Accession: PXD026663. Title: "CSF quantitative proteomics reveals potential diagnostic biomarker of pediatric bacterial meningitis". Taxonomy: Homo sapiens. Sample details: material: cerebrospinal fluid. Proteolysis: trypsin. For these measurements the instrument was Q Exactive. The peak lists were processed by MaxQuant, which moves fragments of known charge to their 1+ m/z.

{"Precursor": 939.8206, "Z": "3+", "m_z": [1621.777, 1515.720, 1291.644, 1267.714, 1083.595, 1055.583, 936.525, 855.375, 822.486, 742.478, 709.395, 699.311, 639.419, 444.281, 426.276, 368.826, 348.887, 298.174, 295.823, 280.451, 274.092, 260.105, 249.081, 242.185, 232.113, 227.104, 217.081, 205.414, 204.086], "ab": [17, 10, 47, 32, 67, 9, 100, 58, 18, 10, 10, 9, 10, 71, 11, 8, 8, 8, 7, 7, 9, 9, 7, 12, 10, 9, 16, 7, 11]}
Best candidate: (+57.02)-LVRPADINFLAC(+57.02)VMEC(+57.02)EGKLPSLK
Probability: 0.35
Alternatives: none close
Fragment assignments: 444.281 is y4, 742.478 is y7, 1291.644 is y11, 1621.777 is y14, 426.276 is b3, 709.395 is b6, 822.486 is b7, 936.525 is b8, 1083.595 is b9, 1267.714 is b11, 242.185 is a2, 232.113 is int. C(+57.02)V-CO, 260.105 is int. C(+57.02)V, 298.174 is int. LPS